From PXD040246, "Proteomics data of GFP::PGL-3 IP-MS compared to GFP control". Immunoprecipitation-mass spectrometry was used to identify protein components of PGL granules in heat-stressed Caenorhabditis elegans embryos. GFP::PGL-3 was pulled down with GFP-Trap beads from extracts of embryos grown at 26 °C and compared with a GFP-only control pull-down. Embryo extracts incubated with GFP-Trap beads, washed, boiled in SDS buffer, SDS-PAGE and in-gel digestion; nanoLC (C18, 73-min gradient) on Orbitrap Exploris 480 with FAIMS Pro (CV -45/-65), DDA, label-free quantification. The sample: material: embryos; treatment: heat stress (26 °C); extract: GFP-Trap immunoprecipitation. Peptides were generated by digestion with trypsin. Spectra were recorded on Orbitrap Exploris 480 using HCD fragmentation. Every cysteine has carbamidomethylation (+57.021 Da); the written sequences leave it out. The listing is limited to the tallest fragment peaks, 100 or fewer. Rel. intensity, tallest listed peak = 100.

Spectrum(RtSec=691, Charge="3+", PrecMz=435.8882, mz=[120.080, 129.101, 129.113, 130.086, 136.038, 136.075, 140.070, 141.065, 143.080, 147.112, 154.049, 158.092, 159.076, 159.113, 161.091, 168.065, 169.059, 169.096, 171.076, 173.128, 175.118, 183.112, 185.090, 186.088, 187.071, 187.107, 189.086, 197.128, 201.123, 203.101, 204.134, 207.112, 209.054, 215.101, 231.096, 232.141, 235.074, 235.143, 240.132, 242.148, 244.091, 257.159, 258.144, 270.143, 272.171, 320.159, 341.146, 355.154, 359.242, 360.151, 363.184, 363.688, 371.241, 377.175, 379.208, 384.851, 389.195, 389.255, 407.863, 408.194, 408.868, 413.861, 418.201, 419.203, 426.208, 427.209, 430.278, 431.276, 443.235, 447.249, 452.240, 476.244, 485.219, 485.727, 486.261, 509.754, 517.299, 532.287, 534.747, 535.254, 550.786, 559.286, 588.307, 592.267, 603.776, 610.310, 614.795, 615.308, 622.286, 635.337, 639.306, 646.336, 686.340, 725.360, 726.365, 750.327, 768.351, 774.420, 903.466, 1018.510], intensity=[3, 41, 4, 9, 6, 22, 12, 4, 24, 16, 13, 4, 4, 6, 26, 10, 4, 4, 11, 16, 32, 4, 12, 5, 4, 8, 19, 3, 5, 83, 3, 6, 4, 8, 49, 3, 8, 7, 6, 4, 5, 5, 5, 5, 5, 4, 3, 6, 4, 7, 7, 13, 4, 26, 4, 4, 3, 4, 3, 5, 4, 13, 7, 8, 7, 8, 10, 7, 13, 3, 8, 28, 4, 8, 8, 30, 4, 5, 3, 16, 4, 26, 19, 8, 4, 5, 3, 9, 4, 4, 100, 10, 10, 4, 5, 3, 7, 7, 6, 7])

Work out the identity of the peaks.
y1-H2O: 129.101
y1-NH3: 130.086
y1: 147.112
a2: 161.091
b2-H2O: 171.076
b2: 189.086
y2-H2O: 257.159
y2-NH3: 258.144
b3-H2O: 270.143
y6-NH3^2+: 379.208
y7-H2O^2+: 443.235
y7^2+: 452.240
y8^2+: 509.754
y4: 517.299
y9^2+: 559.286
y5: 646.336
y7: 903.466
y8: 1018.510

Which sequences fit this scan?
1. STVDEKEELQK (0.99)

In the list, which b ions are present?
b2.